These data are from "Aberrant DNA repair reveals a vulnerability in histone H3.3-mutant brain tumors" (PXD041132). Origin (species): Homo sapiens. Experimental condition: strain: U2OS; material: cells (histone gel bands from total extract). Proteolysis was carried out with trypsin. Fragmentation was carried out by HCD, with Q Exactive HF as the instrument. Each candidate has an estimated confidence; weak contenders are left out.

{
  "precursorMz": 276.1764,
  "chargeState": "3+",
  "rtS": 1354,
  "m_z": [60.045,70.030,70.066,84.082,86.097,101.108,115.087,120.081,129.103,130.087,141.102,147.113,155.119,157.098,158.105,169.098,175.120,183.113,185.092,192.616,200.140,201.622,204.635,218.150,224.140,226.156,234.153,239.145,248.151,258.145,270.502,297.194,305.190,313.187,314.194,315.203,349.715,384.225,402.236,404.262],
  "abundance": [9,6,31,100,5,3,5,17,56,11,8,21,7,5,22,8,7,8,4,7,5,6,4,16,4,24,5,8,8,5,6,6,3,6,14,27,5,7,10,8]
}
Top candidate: KAPKSPAK, very strong
PTMs: none
Molecular formula: C37H67N11O10
Calculated monoisotopic mass: 825.5072 Da
Explained intensity: 85%
Cleavages seen: 7 of 7
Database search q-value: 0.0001
Protein match: Histone H1.4 (H1-4, P10412)
Protein positions: 183-190
Protein's organism: Homo sapiens
Order not shown by the fragments: none
Peak assignments:
- Imm-S, 60.045
- Imm-P, 70.066
- Imm-K-NH3, 84.082
- a1, 101.108
- y1-H2O, 129.103
- y1-NH3, 130.087
- int(AP-CO), 141.102
- y1, 147.113
- int(SP-CO), 157.098
- y3²⁺, 158.105
- int(AP), 169.098
- b2-NH3, 183.113
- int(SP), 185.092
- y4-H2O²⁺, 192.616
- b2, 200.140
- y4²⁺, 201.622
- b4-NH3²⁺, 204.635
- y2, 218.150
- int(PK), 226.156
- b5-NH3²⁺, 248.151
- parent-NH3³⁺, 270.502
- b3, 297.194
- b6²⁺, 305.190
- int(PKS), 313.187
- y6²⁺, 314.194
- y3, 315.203
- y7²⁺, 349.715
- y4-H2O, 384.225
- y4, 402.236